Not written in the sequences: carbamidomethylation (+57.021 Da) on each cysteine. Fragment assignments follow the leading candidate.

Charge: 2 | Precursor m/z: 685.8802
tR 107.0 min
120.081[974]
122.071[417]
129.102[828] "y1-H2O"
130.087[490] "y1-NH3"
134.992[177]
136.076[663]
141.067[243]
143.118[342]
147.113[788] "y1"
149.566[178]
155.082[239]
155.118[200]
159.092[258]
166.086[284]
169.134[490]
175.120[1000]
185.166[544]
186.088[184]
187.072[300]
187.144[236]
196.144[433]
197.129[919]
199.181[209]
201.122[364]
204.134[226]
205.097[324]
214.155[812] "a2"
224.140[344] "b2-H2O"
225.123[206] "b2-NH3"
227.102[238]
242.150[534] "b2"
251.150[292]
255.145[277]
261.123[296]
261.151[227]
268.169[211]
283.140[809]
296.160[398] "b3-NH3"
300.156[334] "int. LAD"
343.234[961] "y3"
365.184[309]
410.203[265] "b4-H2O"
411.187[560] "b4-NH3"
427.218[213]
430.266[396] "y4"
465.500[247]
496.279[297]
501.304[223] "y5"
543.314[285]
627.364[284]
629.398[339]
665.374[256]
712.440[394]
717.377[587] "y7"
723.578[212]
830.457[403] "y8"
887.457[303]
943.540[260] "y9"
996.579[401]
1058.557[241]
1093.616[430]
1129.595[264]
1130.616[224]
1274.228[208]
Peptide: QLADLISEASPVK, 99%
PTMs: none
Precursor error: +0.4 ppm
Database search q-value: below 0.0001
From protein: Ribosomal RNA small subunit methyltransferase H (rsmH, B4F119)
Position in protein: 184-196
Protein's organism: Proteus mirabilis
Precursor neutral mass: 1369.746 Da
Order not fixed by the main ion series: Q1-L2, A3-D4, S7-E8, P11-V12

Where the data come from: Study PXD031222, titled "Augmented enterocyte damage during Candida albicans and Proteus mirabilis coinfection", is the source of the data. The study covers Candida albicans and Proteus mirabilis HI4320. Sample details: strain: HI4320; medium: KBM cell culture medium; treatment: none (unconditioned medium); time: 5 h. The peptides result from digestion with trypsin. The instrument in this experiment was Q Exactive HF.